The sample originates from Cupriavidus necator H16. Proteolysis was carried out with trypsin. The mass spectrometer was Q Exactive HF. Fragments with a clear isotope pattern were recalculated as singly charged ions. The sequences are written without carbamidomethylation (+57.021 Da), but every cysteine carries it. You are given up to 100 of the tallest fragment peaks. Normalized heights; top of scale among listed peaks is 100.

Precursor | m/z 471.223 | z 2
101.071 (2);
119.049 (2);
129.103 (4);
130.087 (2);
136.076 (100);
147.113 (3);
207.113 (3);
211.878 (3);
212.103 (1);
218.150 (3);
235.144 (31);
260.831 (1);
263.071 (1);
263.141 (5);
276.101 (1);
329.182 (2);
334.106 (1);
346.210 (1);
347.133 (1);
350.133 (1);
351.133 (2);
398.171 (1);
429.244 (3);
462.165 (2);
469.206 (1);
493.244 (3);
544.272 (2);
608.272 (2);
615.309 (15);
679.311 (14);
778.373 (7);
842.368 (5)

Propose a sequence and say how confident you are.
VYADM[Oxidation]QAK [99%]

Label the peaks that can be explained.
101.071 -> immonium Q; 129.103 -> y1-H2O; 130.087 -> y1-NH3; 136.076 -> immonium Y; 147.113 -> y1; 218.150 -> y2; 235.144 -> a2; 263.071 -> int. DM[Oxidation]; 263.141 -> b2; 276.101 -> int. M[Oxidation]Q; 329.182 -> y3-NH3; 334.106 -> int. ADM[Oxidation]; 346.210 -> y3; 350.133 -> int. YAD; 429.244 -> y4-CH4SO; 462.165 -> int. ADM[Oxidation]Q; 493.244 -> y4; 544.272 -> y5-CH4SO; 608.272 -> y5; 615.309 -> y6-CH4SO; 679.311 -> y6; 778.373 -> y7-CH4SO; 842.368 -> y7

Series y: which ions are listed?
y1, y2, y3, y4, y5, y6 and y7.

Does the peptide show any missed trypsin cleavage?
None present.